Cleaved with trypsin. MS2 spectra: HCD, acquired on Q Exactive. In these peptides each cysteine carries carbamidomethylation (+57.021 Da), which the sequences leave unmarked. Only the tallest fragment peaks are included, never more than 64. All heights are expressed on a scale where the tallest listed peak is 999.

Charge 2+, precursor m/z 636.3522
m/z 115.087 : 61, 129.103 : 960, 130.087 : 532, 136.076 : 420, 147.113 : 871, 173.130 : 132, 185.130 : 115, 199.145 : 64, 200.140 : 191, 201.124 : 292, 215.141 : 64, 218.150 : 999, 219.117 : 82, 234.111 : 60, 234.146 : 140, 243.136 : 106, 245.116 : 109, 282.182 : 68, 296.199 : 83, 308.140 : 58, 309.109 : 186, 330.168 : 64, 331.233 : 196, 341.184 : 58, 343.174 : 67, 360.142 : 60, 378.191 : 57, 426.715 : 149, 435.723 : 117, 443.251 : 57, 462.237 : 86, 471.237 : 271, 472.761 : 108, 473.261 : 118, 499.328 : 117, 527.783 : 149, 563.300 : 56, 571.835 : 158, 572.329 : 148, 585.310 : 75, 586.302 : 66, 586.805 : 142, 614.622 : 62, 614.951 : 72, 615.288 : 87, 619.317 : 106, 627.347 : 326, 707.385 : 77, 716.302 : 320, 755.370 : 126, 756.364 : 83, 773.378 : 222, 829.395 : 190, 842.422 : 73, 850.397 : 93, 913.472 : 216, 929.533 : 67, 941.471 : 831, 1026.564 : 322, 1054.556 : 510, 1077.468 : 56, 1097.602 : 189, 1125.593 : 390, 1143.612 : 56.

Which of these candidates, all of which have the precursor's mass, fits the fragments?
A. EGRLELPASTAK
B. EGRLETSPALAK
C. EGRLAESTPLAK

Pick B, EGRLETSPALAK. Totals of matched b and y ions: 10 for A, 16 for B and 12 for C.

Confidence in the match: firm
Identified fragments: 129.103: y1-H2O+, 130.087: y1-NH3+, 147.113: y1+, 185.130: internal-AL, 200.140: y2-H2O+, 201.124: y2-NH3+, 215.141: internal-LE-CO, 218.150: y2+, 243.136: internal-LE, 282.182: internal-PAL, 331.233: y3+, 343.174: b3+, 378.191: b7-H2O++, 426.715: b8-H2O++, 435.723: b8++, 462.237: b9-H2O++, 471.237: b9++, 499.328: y5+, 527.783: b10++, 563.300: b11++, 571.835: y11++, 585.310: b5+, 627.347: parent-H2O++, 755.370: b7-H2O+, 756.364: b7-NH3+, 773.378: b7+, 913.472: a9+, 929.533: y9+, 941.471: b9+, 1026.564: a10+, 1054.556: b10+, 1097.602: a11+, 1125.593: b11+